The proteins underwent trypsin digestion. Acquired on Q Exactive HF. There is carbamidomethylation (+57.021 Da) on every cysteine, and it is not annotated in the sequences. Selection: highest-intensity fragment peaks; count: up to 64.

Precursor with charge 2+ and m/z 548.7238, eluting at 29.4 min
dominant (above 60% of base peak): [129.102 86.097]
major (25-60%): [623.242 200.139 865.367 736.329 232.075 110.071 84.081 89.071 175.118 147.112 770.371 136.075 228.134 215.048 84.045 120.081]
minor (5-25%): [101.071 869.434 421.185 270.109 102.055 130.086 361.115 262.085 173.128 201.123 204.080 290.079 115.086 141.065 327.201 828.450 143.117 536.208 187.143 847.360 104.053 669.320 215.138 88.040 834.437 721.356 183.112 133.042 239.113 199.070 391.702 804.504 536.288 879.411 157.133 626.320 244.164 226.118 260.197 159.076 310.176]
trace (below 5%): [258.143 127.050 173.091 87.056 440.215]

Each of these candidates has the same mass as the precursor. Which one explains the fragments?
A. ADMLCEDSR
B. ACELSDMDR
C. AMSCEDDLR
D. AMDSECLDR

Option B, ACELSDMDR.

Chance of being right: 0.99
Matched peaks: 86.097 = imm(L/I), 623.242 = y5, 865.367 = y7, 736.329 = y6, 232.075 = b2, 175.118 = y1, 84.045 = imm(E-H2O), 421.185 = y3, 102.055 = imm(E), 361.115 = b3, 204.080 = a2, 536.208 = y4, 847.360 = y7-H2O, 104.053 = imm(M), 88.040 = imm(D), 133.042 = imm(C(cam))